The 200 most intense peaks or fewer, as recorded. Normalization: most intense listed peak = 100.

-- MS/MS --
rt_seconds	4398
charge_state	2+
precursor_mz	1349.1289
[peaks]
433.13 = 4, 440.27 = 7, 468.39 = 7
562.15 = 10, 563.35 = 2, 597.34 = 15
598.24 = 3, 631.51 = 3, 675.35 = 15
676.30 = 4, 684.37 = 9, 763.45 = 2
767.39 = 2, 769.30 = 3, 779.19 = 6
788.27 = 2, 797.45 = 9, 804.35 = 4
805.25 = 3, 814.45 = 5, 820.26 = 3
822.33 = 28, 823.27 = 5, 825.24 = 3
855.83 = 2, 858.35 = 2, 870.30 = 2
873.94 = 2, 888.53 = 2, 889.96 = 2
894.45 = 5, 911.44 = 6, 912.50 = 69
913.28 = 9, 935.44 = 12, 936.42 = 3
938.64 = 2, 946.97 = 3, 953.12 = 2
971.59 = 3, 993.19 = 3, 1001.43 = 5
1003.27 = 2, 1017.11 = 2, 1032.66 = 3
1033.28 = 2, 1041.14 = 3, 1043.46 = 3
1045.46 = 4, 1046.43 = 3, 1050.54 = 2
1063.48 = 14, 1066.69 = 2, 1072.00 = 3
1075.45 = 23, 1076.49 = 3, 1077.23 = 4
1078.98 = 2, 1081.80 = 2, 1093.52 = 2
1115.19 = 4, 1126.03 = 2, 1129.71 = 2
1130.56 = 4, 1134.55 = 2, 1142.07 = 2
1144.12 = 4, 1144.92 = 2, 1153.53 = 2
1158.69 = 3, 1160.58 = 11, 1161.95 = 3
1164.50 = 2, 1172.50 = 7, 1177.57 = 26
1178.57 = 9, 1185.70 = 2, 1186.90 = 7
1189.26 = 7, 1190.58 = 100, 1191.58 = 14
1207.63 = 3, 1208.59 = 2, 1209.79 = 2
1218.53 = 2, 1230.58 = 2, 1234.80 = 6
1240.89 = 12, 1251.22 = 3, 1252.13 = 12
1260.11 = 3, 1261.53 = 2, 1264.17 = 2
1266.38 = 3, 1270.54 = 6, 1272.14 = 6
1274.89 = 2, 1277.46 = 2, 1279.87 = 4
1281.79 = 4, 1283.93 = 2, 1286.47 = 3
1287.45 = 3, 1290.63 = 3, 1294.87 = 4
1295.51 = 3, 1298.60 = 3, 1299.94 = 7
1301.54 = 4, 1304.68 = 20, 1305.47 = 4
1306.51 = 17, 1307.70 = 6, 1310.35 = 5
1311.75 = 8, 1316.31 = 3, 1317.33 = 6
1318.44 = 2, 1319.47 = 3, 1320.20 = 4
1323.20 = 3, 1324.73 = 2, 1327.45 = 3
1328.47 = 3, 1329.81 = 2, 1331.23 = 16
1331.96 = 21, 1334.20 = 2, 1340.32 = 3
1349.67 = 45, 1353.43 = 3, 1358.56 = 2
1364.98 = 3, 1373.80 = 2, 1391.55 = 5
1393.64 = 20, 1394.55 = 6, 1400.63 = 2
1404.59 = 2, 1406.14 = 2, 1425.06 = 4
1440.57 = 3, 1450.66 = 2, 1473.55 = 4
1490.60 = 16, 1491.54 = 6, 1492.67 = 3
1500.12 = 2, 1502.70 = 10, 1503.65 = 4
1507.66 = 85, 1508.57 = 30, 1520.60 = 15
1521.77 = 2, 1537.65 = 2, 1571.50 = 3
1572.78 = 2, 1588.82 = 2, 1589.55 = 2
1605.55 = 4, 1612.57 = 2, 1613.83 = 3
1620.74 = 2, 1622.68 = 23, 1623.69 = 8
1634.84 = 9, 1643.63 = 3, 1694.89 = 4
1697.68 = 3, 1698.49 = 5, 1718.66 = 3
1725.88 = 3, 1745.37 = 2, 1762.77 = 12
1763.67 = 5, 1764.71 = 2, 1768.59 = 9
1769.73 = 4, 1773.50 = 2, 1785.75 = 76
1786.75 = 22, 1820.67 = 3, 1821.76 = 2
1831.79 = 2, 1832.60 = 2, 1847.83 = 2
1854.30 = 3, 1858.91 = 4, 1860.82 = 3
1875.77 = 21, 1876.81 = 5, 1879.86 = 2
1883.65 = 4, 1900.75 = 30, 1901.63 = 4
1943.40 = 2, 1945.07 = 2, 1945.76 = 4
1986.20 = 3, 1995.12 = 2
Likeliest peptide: [TMTpro]-YESLDYDNSENQLFLEEER
Chance of being right: 99%
Other possibilities: none close
Molecular formula: C111[13C]7H174N26[15N]2O44
Calculated monoisotopic mass: 2696.2414 Da
Precursor mass error: +0.7 ppm
Matched intensity: 60%
Bonds covered: 15 of 18
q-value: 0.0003
Protein's organism: Homo sapiens
Residues the ladder does not order: Y1-E2, E17-R19
Assigned peaks:
* 1190.58 = b7
* 1507.66 = y12
* 1785.75 = y14
* 912.50 = b5
* 1508.57 = y12 isotope
* 1900.75 = y15
* 822.33 = y6
* 1177.57 = y9
* 1075.45 = b6
* 1622.68 = y13
* 1786.75 = y14 isotope
* 1875.77 = b13
* 1304.68 = b8
* 1393.64 = y11
* 1306.51 = y10
* 1490.60 = y12-NH3
* 675.35 = y5
* 1520.60 = b10
* 597.34 = b2
* 1191.58 = b7 isotope
* 1063.48 = y8
* 935.44 = y7
* 1762.77 = b12
* 1160.58 = y9-NH3
* 562.15 = y4
* 1502.70 = b10-H2O
* 1178.57 = y9 isotope
* 797.45 = b4
* 684.37 = b3
* 1623.69 = y13 isotope
* 1172.50 = b7-H2O
* 440.27 = a1
* 1491.54 = y12-NH3 isotope
* 1307.70 = y10 isotope
* 1394.55 = y11 isotope
* 1763.67 = b12 isotope
* 823.27 = y6 isotope
* 1876.81 = b13 isotope
* 1391.55 = b9
* 894.45 = b5-H2O
* 1901.63 = y15 isotope
* 1045.46 = y8-H2O
* 433.13 = y3
* 804.35 = y6-H2O
* 676.30 = y5 isotope
* 936.42 = y7 isotope
* 1287.45 = b8-NH3
* 598.24 = b2 isotope
* 1076.49 = b6 isotope
* 1286.47 = b8-H2O
* 1521.77 = b10 isotope

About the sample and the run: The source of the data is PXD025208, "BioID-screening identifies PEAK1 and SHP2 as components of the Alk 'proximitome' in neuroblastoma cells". Sample organism: Homo sapiens. Sample conditions: strain: neuroblastoma cell line expressing inducible ALK-BirA*; material: cells; extract: streptavidin pull-down of biotinylated proteins. The peptides come from proteins digested with trypsin. Acquisition: CID on Orbitrap Fusion Lumos. MS2 resolution: low (0.5 m/z tolerance).